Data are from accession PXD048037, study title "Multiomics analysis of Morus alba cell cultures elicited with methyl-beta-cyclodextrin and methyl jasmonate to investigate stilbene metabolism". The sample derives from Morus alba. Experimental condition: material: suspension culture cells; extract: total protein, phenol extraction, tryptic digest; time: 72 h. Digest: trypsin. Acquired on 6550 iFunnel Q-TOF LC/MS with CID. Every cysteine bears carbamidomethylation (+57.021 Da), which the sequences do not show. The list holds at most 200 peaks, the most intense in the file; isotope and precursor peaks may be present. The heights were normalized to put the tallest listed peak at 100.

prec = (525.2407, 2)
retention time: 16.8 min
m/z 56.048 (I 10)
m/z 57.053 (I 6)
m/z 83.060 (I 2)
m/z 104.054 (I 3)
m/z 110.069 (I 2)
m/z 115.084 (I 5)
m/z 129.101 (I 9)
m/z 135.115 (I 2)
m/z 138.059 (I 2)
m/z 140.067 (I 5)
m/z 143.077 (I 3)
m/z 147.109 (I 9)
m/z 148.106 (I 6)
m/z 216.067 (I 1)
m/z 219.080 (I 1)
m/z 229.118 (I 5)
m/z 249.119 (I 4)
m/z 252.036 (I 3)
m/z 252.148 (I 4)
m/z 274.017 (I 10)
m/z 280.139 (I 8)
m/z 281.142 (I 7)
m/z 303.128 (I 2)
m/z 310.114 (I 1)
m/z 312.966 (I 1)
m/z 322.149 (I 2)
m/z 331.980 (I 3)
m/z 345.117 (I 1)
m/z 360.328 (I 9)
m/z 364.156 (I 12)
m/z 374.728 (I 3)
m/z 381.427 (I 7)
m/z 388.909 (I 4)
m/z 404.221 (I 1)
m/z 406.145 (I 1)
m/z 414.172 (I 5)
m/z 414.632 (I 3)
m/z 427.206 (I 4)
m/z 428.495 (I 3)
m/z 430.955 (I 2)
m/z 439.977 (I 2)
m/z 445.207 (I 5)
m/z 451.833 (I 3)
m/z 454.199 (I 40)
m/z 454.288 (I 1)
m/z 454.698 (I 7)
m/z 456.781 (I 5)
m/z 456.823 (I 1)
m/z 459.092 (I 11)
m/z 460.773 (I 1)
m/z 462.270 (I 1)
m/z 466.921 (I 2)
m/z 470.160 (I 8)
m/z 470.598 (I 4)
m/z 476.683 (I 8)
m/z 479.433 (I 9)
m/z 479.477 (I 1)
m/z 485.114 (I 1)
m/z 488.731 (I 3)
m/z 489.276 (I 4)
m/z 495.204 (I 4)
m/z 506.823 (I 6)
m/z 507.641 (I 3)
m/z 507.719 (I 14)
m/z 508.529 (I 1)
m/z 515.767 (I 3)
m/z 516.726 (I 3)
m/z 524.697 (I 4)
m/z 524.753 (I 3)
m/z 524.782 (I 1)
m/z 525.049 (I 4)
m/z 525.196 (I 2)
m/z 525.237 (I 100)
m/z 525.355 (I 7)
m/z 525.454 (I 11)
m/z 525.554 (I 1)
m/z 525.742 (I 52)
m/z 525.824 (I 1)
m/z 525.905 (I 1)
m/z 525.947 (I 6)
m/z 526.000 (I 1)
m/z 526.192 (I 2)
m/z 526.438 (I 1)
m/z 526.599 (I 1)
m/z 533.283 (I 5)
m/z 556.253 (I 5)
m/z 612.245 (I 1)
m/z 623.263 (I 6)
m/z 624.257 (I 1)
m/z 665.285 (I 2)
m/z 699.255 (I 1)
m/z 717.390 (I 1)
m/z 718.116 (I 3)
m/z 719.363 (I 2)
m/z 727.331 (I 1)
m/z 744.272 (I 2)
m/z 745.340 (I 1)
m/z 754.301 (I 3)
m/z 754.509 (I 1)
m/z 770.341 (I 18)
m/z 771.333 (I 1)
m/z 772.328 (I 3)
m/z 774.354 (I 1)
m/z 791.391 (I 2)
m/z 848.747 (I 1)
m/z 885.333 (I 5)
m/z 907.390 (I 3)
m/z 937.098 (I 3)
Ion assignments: 104.054: Imm-M; 110.069: Imm-H; 115.084: a2; 129.101: y1-H2O; 147.109: y1; 252.148: a3; 280.139: b3; 303.128: y5-H2O^2; 414.172: internal HFE; 427.206: b4; 454.199: y7^2; 454.698: y7^2+i; 516.726: prec-NH3^2; 525.237: prec^2; 556.253: b5; 623.263: y5; 754.301: b7-H2O; 770.341: y6; 772.328: b7; 885.333: b8-H2O; 907.390: y7
Interpretation: AAHFEESMK (99%)
Modifications: none | Calculated mass: 1048.4648 Da | Precursor error: +2.0 ppm | Cleavages seen: 6 of 8 | Precursor neutral mass: 1048.467 Da